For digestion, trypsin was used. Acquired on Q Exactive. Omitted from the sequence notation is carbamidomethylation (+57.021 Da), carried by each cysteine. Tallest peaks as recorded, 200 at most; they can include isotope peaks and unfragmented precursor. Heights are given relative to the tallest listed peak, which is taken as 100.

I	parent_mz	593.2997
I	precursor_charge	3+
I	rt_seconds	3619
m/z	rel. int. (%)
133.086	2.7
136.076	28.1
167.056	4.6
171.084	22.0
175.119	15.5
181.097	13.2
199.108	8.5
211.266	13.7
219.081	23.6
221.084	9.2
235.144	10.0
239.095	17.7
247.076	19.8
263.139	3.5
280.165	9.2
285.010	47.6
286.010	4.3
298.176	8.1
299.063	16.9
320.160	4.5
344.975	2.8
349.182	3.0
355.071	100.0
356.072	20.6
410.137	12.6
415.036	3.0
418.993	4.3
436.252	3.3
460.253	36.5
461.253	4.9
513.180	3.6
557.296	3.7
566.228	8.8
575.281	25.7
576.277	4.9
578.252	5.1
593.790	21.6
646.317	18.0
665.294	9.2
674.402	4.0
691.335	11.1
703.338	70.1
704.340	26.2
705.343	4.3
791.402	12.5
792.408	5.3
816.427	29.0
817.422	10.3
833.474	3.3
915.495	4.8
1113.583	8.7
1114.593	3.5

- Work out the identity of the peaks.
  136.08 (Y immonium), 175.12 (y1), 181.10 (internal PT-H2O), 199.11 (internal PT), 219.08 (a2), 235.14 (internal YV-CO), 247.08 (b2), 263.14 (internal YV), 280.17 (internal VPT-H2O), 298.18 (internal VPT), 320.16 (internal YVG), 410.14 (b3), 460.25 (y4), 461.25 (y4+i), 557.30 (y11^2), 566.23 (b5), 575.28 (y5), 646.32 (y6), 665.29 (b6), 703.34 (y7), 704.34 (y7+i), 705.34 (y7+2i), 816.43 (y8), 915.50 (y9), 1113.58 (y11), 1114.59 (y11+i)

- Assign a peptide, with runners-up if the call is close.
  * DMYVGVPTVIGAN[+0.9840]GVER	high

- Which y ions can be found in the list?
  y1, y4, y5, y6, y7, y8, y9 and y11.

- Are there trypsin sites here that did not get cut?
  Zero missed sites.

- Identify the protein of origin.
  Malate dehydrogenase (mdh, Q57AX1), residues 268 to 284.